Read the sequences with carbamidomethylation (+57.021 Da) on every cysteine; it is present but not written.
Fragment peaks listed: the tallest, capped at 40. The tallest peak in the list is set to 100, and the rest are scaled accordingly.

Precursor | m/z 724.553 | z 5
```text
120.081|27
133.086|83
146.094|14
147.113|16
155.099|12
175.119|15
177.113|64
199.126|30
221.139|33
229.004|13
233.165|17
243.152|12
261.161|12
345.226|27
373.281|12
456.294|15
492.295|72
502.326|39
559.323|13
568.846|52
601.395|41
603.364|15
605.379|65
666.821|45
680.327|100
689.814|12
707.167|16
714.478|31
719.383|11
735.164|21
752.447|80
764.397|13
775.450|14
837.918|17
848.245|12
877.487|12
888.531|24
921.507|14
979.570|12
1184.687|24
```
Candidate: FMLNGALTIGTM[+15.9949]DGANVEMAEEAGAENLFIFGLR
Posterior probability: 20%
Alternatives: FM[+15.9949]LNGALTIGTMDGANVEMAEEAGAENLFIFGLR [20%]; FMLNGALTIGTMDGANVEM[+15.9949]AEEAGAENLFIFGLR [20%]
Observed mass: 3617.729 Da
Ion assignments under the best match: 175.12 is y1, 345.23 is y3, 492.30 is y4, 605.38 is y5, 752.45 is y6, 979.57 is y8, 120.08 is Imm-F

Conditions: organism=Homo sapiens. Digestion was done with trypsin. Dissociation method: HCD.